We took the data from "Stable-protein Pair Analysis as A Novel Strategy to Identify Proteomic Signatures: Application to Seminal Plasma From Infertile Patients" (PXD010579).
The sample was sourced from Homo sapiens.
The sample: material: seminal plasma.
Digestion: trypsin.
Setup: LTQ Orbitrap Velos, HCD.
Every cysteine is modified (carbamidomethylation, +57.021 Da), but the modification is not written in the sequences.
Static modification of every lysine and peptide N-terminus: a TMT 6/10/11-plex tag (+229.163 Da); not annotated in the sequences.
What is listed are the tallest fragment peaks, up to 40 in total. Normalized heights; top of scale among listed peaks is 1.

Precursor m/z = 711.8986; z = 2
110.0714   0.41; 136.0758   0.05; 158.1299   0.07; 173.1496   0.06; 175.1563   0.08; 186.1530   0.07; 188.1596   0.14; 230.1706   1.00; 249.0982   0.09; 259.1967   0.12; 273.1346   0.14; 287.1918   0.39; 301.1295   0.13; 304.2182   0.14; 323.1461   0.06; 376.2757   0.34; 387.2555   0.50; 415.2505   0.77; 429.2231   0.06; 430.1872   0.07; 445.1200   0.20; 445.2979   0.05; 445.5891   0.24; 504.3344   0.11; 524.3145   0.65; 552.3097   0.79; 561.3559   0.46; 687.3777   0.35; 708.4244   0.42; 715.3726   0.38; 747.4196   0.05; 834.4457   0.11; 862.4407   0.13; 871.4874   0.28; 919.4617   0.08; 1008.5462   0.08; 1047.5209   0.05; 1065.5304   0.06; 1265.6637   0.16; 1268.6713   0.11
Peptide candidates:
1. GQHYFGQK, probability 0.99
Modified residues: only the fixed ones; Formula: C60[13C]8H101N15[15N]2O16; Calculated mass: 1421.7821 Da; Precursor mass error: +0.4 ppm; Bond coverage: 7 of 7; Protein match: Semenogelin-2 (SEMG2, Q02383); Neutral mass: 1421.783 Da
Annotation: 110.0714 (Imm-H), 136.0758 (Imm-Y), 230.1706 (tag ion), 259.1967 (a(1)), 273.1346 (internal HY-CO), 287.1918 (b(1)), 301.1295 (internal HY), 376.2757 (y(1)), 387.2555 (a(2)), 415.2505 (b(2)), 504.3344 (y(2)), 524.3145 (a(3)), 552.3097 (b(3)), 561.3559 (y(3)), 687.3777 (a(4)), 708.4244 (y(4)), 715.3726 (b(4)), 834.4457 (a(5)), 862.4407 (b(5)), 871.4874 (y(5)), 919.4617 (b(6)), 1008.5462 (y(6)), 1047.5209 (b(7))